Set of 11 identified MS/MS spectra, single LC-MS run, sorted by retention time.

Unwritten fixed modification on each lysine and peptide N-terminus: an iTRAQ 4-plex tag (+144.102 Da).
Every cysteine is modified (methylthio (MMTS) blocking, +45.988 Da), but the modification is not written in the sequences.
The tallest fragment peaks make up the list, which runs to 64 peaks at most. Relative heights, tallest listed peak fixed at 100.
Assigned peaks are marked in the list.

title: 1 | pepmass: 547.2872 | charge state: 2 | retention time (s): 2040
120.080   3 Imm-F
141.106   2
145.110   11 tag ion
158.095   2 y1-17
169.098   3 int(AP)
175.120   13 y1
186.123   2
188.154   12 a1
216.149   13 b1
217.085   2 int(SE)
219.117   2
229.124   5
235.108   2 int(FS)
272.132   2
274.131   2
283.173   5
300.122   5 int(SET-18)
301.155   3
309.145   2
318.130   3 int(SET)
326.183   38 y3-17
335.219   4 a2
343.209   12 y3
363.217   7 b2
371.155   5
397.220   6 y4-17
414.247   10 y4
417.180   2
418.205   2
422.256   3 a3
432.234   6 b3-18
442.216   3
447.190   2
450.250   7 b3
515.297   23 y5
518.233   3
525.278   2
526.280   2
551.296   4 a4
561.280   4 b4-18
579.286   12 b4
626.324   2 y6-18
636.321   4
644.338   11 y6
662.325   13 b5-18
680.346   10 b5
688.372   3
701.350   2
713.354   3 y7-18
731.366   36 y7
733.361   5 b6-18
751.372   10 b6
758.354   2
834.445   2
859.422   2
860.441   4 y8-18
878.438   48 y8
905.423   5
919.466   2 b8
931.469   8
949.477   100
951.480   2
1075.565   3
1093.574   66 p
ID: AFSETAPAR (confident, 99%)
Calculated mass: 1092.5686 Da
Intensity explained: 70%
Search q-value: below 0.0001
Observed mass: 1092.560 Da

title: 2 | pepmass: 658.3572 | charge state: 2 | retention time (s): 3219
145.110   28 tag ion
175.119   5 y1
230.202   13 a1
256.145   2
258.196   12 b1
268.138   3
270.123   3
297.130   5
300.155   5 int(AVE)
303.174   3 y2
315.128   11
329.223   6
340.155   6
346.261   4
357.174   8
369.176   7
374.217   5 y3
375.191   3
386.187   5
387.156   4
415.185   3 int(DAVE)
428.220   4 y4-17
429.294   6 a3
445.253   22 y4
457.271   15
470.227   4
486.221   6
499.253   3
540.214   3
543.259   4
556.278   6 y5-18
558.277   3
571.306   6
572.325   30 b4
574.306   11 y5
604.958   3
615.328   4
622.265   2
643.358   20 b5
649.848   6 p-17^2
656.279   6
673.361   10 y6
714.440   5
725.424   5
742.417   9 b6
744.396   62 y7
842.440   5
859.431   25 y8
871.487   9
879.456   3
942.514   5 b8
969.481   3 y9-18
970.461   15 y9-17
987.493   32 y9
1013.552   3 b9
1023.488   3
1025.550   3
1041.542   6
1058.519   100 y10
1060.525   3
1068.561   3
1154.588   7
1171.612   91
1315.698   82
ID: IAQDAVEAAQR (confident, 99%)
Calculated mass: 1314.7014 Da
Intensity explained: 56%
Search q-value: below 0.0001
Observed mass: 1314.700 Da

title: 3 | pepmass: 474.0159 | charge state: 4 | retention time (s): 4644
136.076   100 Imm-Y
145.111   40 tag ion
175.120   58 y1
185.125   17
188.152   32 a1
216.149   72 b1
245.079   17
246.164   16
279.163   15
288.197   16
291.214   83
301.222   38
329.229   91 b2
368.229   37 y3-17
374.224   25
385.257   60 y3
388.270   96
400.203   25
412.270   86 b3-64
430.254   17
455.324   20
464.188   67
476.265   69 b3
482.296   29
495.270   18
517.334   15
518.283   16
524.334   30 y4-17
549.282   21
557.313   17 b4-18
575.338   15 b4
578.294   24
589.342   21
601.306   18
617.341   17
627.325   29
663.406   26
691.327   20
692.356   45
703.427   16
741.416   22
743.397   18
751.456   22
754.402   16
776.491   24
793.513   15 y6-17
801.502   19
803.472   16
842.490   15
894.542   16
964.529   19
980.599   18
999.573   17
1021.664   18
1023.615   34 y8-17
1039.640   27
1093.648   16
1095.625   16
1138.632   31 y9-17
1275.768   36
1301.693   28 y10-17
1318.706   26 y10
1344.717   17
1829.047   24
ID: ALM(ox)VYDETLRRPLR (probable, 90%)
Calculated mass: 1892.0424 Da
Intensity explained: 42%
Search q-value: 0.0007
Observed mass: 1892.034 Da

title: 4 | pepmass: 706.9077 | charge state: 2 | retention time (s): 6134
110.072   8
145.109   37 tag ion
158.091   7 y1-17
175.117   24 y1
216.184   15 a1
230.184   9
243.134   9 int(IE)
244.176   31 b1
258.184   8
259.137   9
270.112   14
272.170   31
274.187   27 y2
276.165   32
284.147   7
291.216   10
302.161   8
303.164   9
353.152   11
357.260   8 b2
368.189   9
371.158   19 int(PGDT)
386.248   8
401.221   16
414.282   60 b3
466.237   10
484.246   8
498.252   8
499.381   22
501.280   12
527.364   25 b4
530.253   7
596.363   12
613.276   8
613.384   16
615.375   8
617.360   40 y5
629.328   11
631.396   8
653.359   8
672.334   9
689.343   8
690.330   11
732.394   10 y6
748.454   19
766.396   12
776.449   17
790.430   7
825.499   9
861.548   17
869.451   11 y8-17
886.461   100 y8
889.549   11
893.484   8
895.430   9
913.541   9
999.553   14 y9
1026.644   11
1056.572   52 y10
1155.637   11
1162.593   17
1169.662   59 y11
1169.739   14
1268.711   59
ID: VIGLPGDTIEVR (confident, 99%)
Calculated mass: 1411.8157 Da
Intensity explained: 48%
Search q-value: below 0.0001
Observed mass: 1411.801 Da

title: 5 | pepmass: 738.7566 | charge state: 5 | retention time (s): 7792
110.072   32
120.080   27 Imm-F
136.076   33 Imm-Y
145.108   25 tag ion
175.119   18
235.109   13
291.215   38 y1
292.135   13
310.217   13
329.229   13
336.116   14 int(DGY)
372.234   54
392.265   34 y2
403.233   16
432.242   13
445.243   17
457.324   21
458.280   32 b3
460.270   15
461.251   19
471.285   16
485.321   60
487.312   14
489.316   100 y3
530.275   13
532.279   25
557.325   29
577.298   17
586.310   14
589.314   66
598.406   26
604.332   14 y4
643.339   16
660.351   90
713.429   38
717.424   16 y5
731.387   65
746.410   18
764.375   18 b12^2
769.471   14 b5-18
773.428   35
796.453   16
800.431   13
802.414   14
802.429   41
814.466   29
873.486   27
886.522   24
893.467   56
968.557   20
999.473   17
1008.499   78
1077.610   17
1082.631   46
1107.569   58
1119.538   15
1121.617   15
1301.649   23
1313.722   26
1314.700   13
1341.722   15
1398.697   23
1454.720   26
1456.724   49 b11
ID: VVDGKDGYGYNAATDEYGDMFEMGVIDPTK (probable, 90%)
Calculated mass: 3688.7279 Da
Intensity explained: 23%
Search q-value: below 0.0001
Observed mass: 3688.747 Da

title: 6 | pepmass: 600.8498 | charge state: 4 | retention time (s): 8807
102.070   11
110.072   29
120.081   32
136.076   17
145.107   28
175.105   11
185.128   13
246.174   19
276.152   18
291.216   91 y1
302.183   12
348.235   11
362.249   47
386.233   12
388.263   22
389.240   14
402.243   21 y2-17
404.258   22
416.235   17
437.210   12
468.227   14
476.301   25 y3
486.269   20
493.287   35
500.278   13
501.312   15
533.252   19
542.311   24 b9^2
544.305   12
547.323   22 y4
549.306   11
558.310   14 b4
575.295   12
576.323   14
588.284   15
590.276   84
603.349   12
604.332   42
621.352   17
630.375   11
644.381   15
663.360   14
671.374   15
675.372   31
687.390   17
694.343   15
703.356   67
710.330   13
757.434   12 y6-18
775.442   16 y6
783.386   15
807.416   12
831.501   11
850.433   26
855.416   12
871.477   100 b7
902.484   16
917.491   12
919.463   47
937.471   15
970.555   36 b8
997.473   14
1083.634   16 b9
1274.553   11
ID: RAEGVVDVLVTSAIALDAGQK (probable, 90%)
Calculated mass: 2399.3628 Da
Intensity explained: 26%
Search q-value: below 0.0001
Observed mass: 2399.370 Da
Likely co-fragmented peptide: MQEGLFSLMQMAK, charge 3, m/z 601.31; its peaks: 533.252 = b3, 590.276 = b4, 621.352 = y4, 703.356 = b5

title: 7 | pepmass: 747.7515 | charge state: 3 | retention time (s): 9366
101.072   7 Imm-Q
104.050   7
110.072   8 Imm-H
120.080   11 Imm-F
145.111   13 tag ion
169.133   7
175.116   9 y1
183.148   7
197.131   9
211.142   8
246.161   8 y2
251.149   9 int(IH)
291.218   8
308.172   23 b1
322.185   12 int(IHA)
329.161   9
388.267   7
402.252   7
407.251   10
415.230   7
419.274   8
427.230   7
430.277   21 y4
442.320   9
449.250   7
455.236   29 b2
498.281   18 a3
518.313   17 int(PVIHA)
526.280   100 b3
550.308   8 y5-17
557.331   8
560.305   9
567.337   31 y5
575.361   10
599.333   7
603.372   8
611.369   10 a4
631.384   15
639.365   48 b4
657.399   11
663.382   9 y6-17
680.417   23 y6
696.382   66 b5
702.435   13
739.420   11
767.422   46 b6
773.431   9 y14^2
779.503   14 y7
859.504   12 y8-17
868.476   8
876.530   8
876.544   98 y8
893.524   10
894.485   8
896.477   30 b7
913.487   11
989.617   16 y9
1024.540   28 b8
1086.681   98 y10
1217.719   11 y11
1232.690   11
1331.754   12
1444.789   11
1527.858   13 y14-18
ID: YFAIGAEQMPLPVIHALAR (confident, 99%)
Calculated mass: 2240.2262 Da
Intensity explained: 75%
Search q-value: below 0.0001
Observed mass: 2240.233 Da

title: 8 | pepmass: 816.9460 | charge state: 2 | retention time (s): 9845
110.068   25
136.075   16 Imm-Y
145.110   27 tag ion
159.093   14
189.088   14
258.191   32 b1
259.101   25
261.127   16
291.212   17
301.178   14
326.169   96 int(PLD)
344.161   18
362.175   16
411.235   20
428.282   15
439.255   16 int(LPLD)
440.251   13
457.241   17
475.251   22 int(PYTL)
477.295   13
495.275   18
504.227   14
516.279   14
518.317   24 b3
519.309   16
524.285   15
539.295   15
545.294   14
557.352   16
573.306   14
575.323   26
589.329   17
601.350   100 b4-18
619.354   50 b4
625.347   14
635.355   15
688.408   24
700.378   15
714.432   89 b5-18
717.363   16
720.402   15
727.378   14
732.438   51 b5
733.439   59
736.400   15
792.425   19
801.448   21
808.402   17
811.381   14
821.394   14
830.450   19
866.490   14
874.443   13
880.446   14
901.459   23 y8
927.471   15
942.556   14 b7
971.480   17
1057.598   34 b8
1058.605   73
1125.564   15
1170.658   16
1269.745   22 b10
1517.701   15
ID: LPYTLPLDIVSEE (confident, 99%)
Calculated mass: 1631.8780 Da
Intensity explained: 41%
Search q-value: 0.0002
Observed mass: 1631.877 Da

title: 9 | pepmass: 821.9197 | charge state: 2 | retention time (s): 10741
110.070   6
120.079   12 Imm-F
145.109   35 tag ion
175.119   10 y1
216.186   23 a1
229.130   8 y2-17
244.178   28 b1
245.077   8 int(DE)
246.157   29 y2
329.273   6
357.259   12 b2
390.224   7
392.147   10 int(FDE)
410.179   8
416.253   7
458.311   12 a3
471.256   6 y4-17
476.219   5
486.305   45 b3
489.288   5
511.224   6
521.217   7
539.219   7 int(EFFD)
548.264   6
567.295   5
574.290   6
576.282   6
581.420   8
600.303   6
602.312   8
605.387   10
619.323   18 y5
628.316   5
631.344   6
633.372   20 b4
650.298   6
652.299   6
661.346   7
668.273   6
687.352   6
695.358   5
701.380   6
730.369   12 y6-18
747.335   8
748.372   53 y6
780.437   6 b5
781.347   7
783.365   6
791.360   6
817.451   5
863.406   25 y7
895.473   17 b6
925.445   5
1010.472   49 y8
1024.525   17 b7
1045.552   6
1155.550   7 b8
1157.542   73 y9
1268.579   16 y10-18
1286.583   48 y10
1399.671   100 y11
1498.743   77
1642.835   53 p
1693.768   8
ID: VLEFFDEMLEAR (confident, 99%)
Calculated mass: 1641.8194 Da
Intensity explained: 72%
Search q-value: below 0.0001
Observed mass: 1641.825 Da

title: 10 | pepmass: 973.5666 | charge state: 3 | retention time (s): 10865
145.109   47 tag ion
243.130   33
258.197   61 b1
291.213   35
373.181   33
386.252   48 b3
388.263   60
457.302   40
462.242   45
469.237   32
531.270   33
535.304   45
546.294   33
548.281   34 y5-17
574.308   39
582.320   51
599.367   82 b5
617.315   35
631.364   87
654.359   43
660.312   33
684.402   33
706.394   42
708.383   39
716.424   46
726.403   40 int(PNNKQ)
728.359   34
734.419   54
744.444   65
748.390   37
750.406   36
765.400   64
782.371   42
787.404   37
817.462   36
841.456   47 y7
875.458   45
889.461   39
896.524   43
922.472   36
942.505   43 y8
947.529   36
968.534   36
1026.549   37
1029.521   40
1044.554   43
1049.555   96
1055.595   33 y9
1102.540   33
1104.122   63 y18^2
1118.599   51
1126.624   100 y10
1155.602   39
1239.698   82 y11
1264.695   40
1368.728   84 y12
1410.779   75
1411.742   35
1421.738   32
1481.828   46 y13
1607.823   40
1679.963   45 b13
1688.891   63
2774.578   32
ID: IAGVNIPNNKQIEIALTYIYGIGR (probable, 90%)
Calculated mass: 2917.6633 Da
Intensity explained: 29%
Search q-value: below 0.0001
Observed mass: 2917.678 Da

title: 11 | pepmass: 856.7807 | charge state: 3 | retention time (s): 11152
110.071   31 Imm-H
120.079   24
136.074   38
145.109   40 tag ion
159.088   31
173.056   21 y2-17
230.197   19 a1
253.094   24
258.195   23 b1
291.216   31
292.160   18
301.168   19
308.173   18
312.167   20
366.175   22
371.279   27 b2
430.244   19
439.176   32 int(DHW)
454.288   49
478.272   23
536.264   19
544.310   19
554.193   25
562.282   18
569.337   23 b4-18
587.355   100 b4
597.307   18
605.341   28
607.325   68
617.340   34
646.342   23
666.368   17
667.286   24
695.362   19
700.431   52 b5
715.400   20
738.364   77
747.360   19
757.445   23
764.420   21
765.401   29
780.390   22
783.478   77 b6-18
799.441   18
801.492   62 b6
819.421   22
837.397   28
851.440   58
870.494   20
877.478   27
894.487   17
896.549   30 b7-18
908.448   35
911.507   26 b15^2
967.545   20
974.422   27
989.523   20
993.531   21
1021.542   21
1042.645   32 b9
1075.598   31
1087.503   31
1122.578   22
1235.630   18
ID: ILTDLTIAGIIDHWDPSGSQTGN (probable, 90%)
Calculated mass: 2567.2989 Da
Intensity explained: 31%
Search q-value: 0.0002
Observed mass: 2567.320 Da

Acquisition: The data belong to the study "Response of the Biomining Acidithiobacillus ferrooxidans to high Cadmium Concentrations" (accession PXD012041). Taxonomy: Acidithiobacillus ferrooxidans ATCC 53993. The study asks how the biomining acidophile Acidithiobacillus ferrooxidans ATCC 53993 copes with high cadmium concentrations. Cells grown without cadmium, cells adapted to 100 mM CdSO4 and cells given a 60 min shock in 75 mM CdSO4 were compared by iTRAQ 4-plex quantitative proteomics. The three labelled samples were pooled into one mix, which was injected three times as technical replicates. Sample details: strain: ATCC 53993; material: cells; itraq mix: control (114), adapted to 100 mM CdSO4 (115), 60 min shock in 75 mM CdSO4 (116). Protein digestion was performed with trypsin. Measurements were performed with TripleTOF 5600 as the instrument.